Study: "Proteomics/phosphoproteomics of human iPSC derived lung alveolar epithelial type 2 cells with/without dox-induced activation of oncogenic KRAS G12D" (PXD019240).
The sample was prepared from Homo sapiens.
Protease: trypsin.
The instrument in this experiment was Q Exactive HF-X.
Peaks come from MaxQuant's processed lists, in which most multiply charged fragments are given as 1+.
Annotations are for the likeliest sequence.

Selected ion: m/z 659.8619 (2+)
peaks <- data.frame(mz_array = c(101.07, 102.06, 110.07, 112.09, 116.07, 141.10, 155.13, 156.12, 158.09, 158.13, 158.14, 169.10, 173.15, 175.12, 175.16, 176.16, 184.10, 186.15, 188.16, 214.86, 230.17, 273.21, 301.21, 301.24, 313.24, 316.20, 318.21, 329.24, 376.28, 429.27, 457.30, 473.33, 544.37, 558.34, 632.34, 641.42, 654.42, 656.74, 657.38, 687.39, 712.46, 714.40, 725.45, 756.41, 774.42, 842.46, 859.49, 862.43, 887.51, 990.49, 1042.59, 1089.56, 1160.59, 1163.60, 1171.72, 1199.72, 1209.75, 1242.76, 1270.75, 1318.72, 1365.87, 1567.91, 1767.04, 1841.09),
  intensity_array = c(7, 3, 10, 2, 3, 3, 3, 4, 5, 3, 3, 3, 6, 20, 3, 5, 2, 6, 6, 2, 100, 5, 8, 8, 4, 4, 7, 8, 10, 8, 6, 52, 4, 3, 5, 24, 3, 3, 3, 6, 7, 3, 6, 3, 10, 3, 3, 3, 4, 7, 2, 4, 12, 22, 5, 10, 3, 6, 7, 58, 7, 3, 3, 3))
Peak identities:
101.07 imm Q
102.06 imm E
112.09 imm R-NH3
158.09 y1-NH3
175.12 y1
230.17 whole tag
301.24 a1
329.24 b1
457.30 b2
558.34 b3
632.34 y5
687.39 b4
756.41 b5-H2O
774.42 b5
862.43 y7
887.51 b6
990.49 y8
1318.72 precursor
Possible identities:
1. (tmt)-VQTESLQER: 99%
Modifications: a TMT 6/10/11-plex tag on the N-terminus | Molecular formula: C52[13C]4H96N15[15N]O20 | Share of listed intensity explained: 46% | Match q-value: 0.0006